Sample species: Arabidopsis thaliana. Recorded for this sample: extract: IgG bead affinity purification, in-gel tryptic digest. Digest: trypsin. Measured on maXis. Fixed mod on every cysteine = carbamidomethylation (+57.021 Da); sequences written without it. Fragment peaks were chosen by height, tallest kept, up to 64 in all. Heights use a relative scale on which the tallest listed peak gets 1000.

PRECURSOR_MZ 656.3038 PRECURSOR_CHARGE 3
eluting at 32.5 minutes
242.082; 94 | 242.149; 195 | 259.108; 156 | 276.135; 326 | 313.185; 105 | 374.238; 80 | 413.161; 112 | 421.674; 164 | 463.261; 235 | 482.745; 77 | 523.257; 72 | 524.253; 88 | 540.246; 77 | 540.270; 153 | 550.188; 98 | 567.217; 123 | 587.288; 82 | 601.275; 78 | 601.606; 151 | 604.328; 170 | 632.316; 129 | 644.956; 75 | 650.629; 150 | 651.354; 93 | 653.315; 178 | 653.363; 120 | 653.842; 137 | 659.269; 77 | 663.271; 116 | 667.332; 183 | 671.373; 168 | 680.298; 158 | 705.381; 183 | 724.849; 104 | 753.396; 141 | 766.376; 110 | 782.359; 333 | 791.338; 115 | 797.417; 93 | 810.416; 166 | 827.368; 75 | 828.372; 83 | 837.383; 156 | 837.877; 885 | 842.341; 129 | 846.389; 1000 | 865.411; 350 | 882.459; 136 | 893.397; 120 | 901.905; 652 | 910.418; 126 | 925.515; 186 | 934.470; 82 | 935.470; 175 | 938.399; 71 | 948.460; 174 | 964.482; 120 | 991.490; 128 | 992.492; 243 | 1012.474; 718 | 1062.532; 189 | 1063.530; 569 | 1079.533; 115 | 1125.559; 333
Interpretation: FQQDDAHIFCTTEQVK (prob. 0.99)
Modified residues: only the fixed ones
Formula: C85H127N23O29S
Calculated monoisotopic mass: 1965.8891 Da
Explained intensity: 52%
Measured neutral mass: 1965.890 Da
Residues the ladder does not order: A6-H7, T12-E13, Q14-K16
Annotation: {"846.39": "y14²⁺", "837.88": "y14-NH3²⁺", "1012.47": "y8", "901.91": "b15-H2O²⁺", "865.41": "y7", "1125.56": "y9", "782.36": "y13²⁺", "276.14": "b2", "705.38": "y6", "667.33": "y11²⁺", "604.33": "y5", "421.67": "b7²⁺", "259.11": "b2-NH3", "837.38": "y14-H2O²⁺", "650.63": "parent-NH3³⁺", "842.34": "b7", "910.42": "y15²⁺", "413.16": "b7-NH3²⁺", "724.85": "y12²⁺", "374.24": "y3", "938.40": "b8-NH3"}